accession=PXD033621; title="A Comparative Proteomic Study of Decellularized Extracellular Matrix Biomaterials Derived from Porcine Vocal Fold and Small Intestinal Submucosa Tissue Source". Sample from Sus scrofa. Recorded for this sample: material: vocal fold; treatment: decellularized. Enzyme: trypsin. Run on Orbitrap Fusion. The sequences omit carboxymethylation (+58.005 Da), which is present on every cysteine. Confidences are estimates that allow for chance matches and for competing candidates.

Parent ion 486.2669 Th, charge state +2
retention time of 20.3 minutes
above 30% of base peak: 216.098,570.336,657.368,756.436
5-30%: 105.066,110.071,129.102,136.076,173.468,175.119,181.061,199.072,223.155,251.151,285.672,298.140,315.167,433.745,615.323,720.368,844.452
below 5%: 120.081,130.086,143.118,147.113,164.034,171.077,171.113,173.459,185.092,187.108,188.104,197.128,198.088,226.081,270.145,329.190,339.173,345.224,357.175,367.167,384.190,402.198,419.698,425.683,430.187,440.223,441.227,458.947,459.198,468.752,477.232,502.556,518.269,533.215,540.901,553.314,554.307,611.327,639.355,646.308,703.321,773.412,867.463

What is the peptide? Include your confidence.
1) SQVSPQGLR [99%]

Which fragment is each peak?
{"175.119": "y1", "345.224": "y3", "570.336": "y5", "285.672": "y5^2", "657.368": "y6", "329.190": "y6^2", "756.436": "y7", "216.098": "b2", "315.167": "b3", "402.198": "b4", "553.314": "y5-NH3", "639.355": "y6-H2O", "867.463": "y8-NH3", "433.745": "y8-H2O^2", "198.088": "b2-H2O", "199.072": "b2-NH3", "298.140": "b3-NH3", "384.190": "b4-H2O", "188.104": "a2", "143.118": "int GL-CO", "171.113": "int GL", "185.092": "int SP", "187.108": "int VS"}

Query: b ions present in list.
b2, b3 and b4.

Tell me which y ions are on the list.
y1, y3, y5, y6 and y7.

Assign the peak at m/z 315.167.
For m/z 315.167, the assignment is b3: the first 3 residues (SQV), charge 1+.

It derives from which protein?
Integrin beta (ITGB4, A0A8D0UQH9), residues 99 to 107 (not unique: other genes encoding it, 23).